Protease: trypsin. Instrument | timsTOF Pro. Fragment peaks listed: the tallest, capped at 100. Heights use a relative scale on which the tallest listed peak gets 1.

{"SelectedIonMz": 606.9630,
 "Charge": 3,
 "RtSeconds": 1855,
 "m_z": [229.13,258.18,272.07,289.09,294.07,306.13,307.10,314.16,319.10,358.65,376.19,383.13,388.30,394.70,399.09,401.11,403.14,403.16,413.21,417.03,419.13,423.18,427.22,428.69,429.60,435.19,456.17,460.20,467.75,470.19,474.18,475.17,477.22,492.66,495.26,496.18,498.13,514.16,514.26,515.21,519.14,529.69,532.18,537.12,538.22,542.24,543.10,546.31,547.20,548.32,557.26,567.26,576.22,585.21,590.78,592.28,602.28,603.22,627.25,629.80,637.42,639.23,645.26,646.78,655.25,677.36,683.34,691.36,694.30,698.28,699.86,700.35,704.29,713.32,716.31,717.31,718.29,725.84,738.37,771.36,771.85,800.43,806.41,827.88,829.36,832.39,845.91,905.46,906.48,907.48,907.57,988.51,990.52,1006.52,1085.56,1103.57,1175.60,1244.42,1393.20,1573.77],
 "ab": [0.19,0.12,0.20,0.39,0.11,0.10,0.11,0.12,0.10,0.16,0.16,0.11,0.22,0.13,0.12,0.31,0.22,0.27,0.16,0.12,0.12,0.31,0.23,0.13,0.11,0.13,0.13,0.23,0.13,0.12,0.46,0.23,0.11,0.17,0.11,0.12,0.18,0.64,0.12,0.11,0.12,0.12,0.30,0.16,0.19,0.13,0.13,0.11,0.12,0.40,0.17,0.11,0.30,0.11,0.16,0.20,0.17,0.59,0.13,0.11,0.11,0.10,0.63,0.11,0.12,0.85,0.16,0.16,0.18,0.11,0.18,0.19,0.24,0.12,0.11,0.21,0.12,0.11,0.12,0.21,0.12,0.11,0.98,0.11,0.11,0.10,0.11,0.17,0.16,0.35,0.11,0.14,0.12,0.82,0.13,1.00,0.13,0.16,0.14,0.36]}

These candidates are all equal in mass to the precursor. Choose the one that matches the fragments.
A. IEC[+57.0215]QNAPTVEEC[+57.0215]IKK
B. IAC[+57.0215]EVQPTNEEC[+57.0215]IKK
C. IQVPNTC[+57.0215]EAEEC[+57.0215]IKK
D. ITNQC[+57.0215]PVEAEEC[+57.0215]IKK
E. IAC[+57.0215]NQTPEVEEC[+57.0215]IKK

A, that is, IEC[+57.0215]QNAPTVEEC[+57.0215]IKK. Totals of matched b and y ions: 10 for A, 4 for B, 4 for C, 4 for D and 5 for E.

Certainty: firm, 99%
Peak labels:
  388.30 y3
  548.32 y4
  677.36 y5
  806.41 y6
  905.46 y7
  1006.52 y8
  1103.57 y9
  403.16 b3
  645.26 b5
  716.31 b6
  258.18 y2-NH3
  394.70 y6-H2O(2+)
  988.51 y8-H2O
  495.26 y8-NH3(2+)
  1085.56 y9-H2O
  699.86 y12-H2O(2+)
  700.35 y12-NH3(2+)
  627.25 b5-H2O
  698.28 b6-H2O
  827.88 b14-H2O(2+)
  403.14 int. C[+57.0215]QN
  427.22 int. PTVE
  474.18 int. C[+57.0215]QNA
  532.18 int. EC[+57.0215]QN